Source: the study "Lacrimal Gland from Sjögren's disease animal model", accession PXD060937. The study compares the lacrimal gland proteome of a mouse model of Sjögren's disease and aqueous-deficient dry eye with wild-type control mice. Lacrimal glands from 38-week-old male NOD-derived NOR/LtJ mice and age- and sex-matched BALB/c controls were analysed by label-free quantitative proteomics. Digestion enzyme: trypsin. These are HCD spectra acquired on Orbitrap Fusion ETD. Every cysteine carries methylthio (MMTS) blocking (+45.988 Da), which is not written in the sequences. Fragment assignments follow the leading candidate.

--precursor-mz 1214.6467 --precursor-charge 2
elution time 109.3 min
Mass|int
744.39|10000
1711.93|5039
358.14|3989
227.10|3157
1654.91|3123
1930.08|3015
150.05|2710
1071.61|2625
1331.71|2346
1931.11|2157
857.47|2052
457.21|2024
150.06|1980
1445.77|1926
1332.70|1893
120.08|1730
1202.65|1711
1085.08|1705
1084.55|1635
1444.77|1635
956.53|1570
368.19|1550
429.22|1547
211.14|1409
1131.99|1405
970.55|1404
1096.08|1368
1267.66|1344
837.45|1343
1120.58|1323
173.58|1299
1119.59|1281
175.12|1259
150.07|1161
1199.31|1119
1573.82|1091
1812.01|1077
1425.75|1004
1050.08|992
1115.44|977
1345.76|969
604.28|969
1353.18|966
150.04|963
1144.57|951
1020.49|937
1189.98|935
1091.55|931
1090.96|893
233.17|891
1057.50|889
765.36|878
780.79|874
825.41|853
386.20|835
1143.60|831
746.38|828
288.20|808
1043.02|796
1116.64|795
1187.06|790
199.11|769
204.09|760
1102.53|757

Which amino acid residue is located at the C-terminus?
Arginine (R).

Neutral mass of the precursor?
Taking the proton mass 1.00728 off the m/z and then multiplying by 2 gives 2427.279 Da.

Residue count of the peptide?
It contains 21 residues.

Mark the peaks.
744.39,y6
1711.93,y15
358.14,internal-PEM
1654.91,y14
1071.61,y9
1331.71,y11
857.47,y7
457.21,internal-PEMV
1445.77,y12 13C
120.08,immonium F
1202.65,y10
1444.77,y12
970.55,y8
175.12,y1
233.17,a2
288.20,y2

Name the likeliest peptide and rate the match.
FIPEMVGPILEMTLIPETELR [near certain]

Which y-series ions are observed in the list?
y1, y2, y6, y7, y8, y9, y10, y11, y12, y14 and y15.